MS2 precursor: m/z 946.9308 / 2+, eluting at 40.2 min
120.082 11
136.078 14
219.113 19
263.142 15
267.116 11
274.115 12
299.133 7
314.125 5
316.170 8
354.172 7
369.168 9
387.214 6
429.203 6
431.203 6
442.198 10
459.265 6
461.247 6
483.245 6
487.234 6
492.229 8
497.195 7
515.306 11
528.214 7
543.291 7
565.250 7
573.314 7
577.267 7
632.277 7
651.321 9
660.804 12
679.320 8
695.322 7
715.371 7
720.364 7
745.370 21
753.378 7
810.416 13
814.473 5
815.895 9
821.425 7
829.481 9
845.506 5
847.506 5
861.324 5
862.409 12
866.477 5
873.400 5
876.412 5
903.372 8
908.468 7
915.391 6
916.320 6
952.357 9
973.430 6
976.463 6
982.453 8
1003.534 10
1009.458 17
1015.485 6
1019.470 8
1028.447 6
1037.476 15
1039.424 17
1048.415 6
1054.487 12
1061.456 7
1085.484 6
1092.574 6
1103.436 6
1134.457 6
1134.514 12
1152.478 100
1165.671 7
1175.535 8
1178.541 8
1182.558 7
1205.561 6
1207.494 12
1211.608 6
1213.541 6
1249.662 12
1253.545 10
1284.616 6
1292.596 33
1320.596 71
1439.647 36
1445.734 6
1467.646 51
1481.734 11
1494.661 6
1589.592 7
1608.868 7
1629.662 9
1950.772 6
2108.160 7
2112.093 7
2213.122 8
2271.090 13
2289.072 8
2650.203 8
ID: ISWRSDYEDPAFYML [99%]
Formula: C88H121N19O26S
Monoisotopic mass: 1891.8451 Da
Error: +1.0 ppm
Share of listed intensity explained: 38%
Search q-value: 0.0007
Protein: Interleukin-21 receptor (IL21R, Q9HBE5)
Stretches of unproven order: I1-W3, S5-D6, P10-A11, M14-L15
Ion assignments: 1152.478 is b9, 1320.596 is b11, 1467.646 is b12, 1292.596 is a11, 745.370 is b6, 263.142 is y2, 1037.476 is b8, 136.078 is immonium Y, 660.804 is b11++, 515.306 is a4, 120.082 is immonium F, 815.895 is b13++, 316.170 is internal PAF, 1019.470 is b8-H2O, 908.468 is b7, 543.291 is b4, 1134.457 is b9-H2O, 387.214 is b3

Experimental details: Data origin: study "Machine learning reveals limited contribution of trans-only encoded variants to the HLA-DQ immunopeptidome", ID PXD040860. The specimen is from Homo sapiens. Sample details: run type: fraction series; strain: IHW09013; material: HLA-homozygous B lymphoblastoid cells; medium: RPMI with 15% fetal bovine serum and sodium pyruvate; extract: HLA-DQ-bound peptides (SPVL3 antibody affinity eluate); fraction: RP-HPLC fraction 27. The peptides were analyzed without enzymatic digestion. Acquisition was done on TripleTOF 5600.